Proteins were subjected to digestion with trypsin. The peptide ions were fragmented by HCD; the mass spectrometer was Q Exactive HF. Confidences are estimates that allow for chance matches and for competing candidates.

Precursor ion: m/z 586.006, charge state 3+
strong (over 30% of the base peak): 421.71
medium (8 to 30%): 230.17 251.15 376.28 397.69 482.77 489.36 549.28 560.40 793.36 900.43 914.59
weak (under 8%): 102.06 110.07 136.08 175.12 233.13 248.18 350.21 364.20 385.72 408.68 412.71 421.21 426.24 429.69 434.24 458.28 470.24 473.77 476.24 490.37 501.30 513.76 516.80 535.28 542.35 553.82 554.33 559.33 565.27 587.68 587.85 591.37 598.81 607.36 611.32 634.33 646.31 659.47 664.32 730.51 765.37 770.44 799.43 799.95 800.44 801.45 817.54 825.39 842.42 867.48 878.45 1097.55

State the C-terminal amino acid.
Lysine, symbol K.

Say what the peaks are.
102.06 (imm(E)), 230.17 (cleaved tag), 251.15 (b2²⁺), 364.20 (b4²⁺), 376.28 (y1), 412.71 (b5-H2O²⁺), 421.71 (b5²⁺), 426.24 (internal PSAVA), 470.24 (b6²⁺), 489.36 (y2), 501.30 (b2), 513.76 (b7²⁺), 549.28 (b8²⁺), 560.40 (y3), 598.81 (b9²⁺), 634.33 (b10²⁺), 659.47 (y4), 730.51 (y5), 825.39 (b5-NH3), 842.42 (b5), 914.59 (y7), 1097.55 (b8)

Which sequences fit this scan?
{"(+229.16)-RDPEDPSAVALK(+229.16)": "99%"}

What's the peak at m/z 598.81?
The peak at m/z 598.81 is the ion b9²⁺, which here means the first 9 residues (RDPEDPSAV), charge 2+.